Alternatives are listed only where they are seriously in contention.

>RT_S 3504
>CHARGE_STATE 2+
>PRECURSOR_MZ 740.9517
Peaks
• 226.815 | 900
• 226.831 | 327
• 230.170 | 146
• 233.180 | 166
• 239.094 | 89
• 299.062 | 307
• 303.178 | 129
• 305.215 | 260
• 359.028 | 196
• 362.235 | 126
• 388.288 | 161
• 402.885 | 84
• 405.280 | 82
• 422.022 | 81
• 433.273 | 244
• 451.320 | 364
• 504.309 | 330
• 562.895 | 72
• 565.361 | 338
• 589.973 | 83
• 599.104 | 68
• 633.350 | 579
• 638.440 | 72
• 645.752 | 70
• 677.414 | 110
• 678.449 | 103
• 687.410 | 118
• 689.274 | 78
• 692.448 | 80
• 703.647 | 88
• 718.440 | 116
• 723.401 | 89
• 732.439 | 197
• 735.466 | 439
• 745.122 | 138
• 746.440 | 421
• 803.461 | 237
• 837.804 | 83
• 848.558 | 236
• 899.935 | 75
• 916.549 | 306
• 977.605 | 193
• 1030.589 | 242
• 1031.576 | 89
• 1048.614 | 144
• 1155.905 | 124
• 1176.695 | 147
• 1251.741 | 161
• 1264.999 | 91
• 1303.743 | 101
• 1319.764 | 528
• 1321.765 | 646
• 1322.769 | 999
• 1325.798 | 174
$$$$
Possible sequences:
1. (tmtpro)-GAAELGLNK(tmtpro) (confidence 99%)
Modified residues: a TMTpro tag on the N-terminus and a TMTpro tag on K9
Theoretical neutral mass: 1479.8906 Da
Explained intensity: 42%
Backbone bonds with an ion: 8 of 8
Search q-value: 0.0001
From protein: Uncharacterized protein (Bd0520, Q6MQF0)
Location: 107-115
Precursor neutral mass: 1479.889 Da
What each peak is:
cleaved tag: 305.215
b1: 362.235
a2: 405.280
b2: 433.273
y1: 451.320
b3: 504.309
y2: 565.361
b4: 633.350
y3: 678.449
y4-NH3: 718.440
precursor-NH3(2+): 732.439
y4: 735.466
b5: 746.440
b6: 803.461
y5: 848.558
b7: 916.549
y6: 977.605
b8: 1030.589
y7: 1048.614

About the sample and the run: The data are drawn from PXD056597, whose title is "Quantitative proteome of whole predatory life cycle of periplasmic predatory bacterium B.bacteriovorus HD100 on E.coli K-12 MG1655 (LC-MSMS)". Sampled organism(s): Bdellovibrio bacteriovorus HD100. Recorded for this sample: strain: HD100 and K-12 MG1655; material: cell pellet; genotype: wild type; medium: Ca/HEPES buffer. The sample was digested using trypsin. The measurements were made on Orbitrap Fusion Lumos.